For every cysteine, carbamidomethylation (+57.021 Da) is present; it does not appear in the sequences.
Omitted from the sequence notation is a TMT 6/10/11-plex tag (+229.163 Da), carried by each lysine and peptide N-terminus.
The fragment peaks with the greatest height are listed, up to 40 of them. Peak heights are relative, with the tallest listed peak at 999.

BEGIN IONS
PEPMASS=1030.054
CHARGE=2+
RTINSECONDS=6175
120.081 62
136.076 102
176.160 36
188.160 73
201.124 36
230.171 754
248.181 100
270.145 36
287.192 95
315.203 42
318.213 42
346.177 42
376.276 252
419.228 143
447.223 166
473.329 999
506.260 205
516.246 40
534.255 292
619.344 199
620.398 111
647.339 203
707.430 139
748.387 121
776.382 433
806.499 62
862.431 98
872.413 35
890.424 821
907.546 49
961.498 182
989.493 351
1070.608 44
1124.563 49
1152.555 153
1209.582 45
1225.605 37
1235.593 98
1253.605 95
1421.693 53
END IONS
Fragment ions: y1 = 376.276; y2 = 473.329; y3 = 620.398; y4 = 707.430; y5 = 806.499; y6 = 907.546; y7 = 1070.608; b1 = 287.192; b2 = 447.223; b3 = 534.255; b4 = 647.339; b5 = 776.382; b6 = 890.424; b7 = 989.493; b8 = 1152.555; b9 = 1253.605; b3-H2O = 516.246; b6-H2O = 872.413; b9-H2O = 1235.593; b11-H2O = 1421.693; a2 = 419.228; a3 = 506.260; a4 = 619.344; a5 = 748.387; a6 = 862.431; a7 = 961.498; a8 = 1124.563; a9 = 1225.605; int SL = 201.124; imm F = 120.081; imm Y = 136.076; whole tag = 230.171
ID: GCSLENVYTVSFPK, probability 0.99
Mods: only the fixed ones
Bonds covered: 13 of 13
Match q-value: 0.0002
From protein: Laminin subunit alpha-2 (Lama2, Q60675)
Location: 2516-2529
Taxon: Mus musculus
Residues whose order the peaks leave open: none

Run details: The sample was prepared from Mus musculus. Digestion protease: trypsin. Instrument of acquisition: Orbitrap Fusion Lumos.